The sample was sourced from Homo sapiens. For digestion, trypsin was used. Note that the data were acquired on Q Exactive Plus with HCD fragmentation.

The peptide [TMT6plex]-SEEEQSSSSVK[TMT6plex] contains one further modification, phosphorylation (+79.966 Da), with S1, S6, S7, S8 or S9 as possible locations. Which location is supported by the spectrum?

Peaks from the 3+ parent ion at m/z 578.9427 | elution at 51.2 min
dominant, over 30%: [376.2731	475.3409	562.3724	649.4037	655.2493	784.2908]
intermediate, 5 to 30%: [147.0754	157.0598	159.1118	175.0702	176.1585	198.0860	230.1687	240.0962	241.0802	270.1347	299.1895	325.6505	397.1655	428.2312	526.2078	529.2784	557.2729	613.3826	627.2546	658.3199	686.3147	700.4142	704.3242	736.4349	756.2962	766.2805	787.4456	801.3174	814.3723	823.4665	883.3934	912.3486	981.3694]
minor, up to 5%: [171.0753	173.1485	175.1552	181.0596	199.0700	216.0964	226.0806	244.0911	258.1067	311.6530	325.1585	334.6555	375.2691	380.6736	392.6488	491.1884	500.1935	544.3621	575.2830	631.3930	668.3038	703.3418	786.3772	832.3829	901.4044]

b3 at 655.2493, b4 at 784.2908 and y6 at 823.4665 can be matched with the modification on S1, but not with it on S6. b3 at 655.2493, y5 at 736.4349 and b4 at 784.2908 can be matched with the modification on S1, but not with it on S7. The modification must be on S1, not on S8, to fit y4 at 649.4037, b3 at 655.2493 and b4 at 784.2908. [TMT6plex]-S[Phospho]EEEQSSSSVK[TMT6plex], modified at S1.

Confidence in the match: firm
Fragment annotation: [(147.0754, "int. SS-CO"), (157.0598, "int. SS-H2O"), (175.0702, "int. SS"), (198.0860, "int. QS-H2O"), (216.0964, "int. QS"), (230.1687, "intact tag"), (240.0962, "int. EQ-H2O"), (258.1067, "int. EQ"), (376.2731, "y1"), (397.1655, "b1"), (428.2312, "b2-H3PO4"), (475.3409, "y2"), (526.2078, "b2"), (544.3621, "y3-H2O"), (557.2729, "b3-H3PO4"), (562.3724, "y3"), (627.2546, "a3"), (631.3930, "y4-H2O"), (649.4037, "y4"), (655.2493, "b3"), (686.3147, "b4-H3PO4"), (736.4349, "y5"), (756.2962, "a4"), (766.2805, "b4-H2O"), (784.2908, "b4"), (814.3723, "b5-H3PO4"), (823.4665, "y6"), (901.4044, "b6-H3PO4"), (912.3486, "b5"), (981.3694, "b6-H2O")]